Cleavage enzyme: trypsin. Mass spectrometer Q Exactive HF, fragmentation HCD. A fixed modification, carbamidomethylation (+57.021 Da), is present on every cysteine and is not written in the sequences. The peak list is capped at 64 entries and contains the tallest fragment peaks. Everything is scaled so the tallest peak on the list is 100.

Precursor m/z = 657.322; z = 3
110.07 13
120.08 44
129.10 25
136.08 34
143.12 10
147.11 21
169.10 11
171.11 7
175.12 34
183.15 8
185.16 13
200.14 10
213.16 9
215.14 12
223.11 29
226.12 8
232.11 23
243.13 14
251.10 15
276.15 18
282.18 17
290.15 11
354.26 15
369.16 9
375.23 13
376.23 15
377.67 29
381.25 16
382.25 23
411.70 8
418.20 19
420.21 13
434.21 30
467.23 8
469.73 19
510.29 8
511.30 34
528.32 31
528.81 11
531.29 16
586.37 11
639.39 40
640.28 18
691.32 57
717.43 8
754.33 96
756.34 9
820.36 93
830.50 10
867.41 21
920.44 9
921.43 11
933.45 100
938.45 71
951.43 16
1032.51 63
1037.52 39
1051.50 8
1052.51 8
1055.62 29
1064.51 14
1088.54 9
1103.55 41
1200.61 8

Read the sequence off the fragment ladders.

A neutral mass of 1968.944 Da follows from the precursor at m/z 657.322 with charge 3+.

Series: y; read from: C-terminus; start: water plus a proton (19.018):
y1 175.12: +156.10 = R
y2 290.15: +115.03 = D
y3 418.20: +128.05 = Q
y4 531.29: +113.09 = L/I
y5 691.32: +160.03 = C(+57.02)
y6 820.36: +129.04 = E
y7 933.45: +113.09 = L/I
y8 1032.51: +99.06 = V
y9 1103.55: +71.04 = A
MH+ minus the last y ion: 866.40 = unidentified residues

b ladder from the N-terminus, baseline proton = 1.007:
b 640.28: +639.27 = unidentified residues
b 754.33: +114.05 = N
b 867.41: +113.08 = L/I
b 938.45: +71.04 = A
b 1037.52: +99.07 = V

So far the sequence reads [639.27]NLAVLECLQDR, with masses in place of the unread parts. Read L as L or I.

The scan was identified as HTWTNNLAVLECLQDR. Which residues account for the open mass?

639.27 Da is HTWTN, whose residues add up to 639.277.
The peptide's calculated mass is 1968.948 Da.

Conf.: confident
Fragment assignments: 110.07 imm H, 143.12 AV-CO internal, 171.11 AV internal, 175.12 y1, 185.16 VL-CO internal, 213.16 VL internal, 215.14 LE-CO internal, 243.13 LE internal, 290.15 y2, 369.16 b6-NH3++, 377.67 b6++, 418.20 y3, 434.21 b7++, 467.23 y7++, 469.73 b8++, 531.29 y4, 640.28 b5, 691.32 y5, 754.33 b6, 820.36 y6, 867.41 b7, 920.44 b8-H2O, 921.43 b8-NH3, 933.45 y7, 938.45 b8, 1032.51 y8, 1037.52 b9, 1103.55 y9